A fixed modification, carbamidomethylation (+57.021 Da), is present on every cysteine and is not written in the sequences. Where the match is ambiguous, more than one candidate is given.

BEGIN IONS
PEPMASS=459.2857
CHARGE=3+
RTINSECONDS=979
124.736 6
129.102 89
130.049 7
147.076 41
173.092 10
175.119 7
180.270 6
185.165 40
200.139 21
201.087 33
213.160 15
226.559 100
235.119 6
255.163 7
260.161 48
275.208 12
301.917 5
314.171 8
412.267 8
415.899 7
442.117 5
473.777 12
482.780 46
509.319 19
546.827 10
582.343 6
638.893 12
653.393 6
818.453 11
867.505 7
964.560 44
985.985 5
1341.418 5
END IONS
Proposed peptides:
1) VLAKPGSITPHKK	near certain
Modifications: none; Elemental formula: C63H110N18O16; Precursor error: +0.4 ppm; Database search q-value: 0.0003; Protein: Elongation factor Tu (tuf, A0ABX5QRM1); Organism: Fervidobacterium changbaicum; Precursor neutral mass: 1374.835 Da; Termini: one end was not made by the enzyme
Fragment annotation: y_1-H2O at 129.102, a_2 at 185.165, b_2 at 213.160, y_4^2 at 255.163, y_2 at 275.208, y_3 at 412.267, y_9-H2O^2 at 473.777, y_9^2 at 482.780, y_4 at 509.319, y_10^2 at 546.827, y_11^2 at 582.343, y_12^2 at 638.893, b_7 at 653.393, y_8 at 867.505, y_9 at 964.560

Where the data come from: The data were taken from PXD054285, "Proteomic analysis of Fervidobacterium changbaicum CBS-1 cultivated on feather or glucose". Taxonomy: Fervidobacterium changbaicum. Experimental condition: strain: CBS-1; genome: CP026721. Digest: trypsin. The data come from Orbitrap Exploris 480.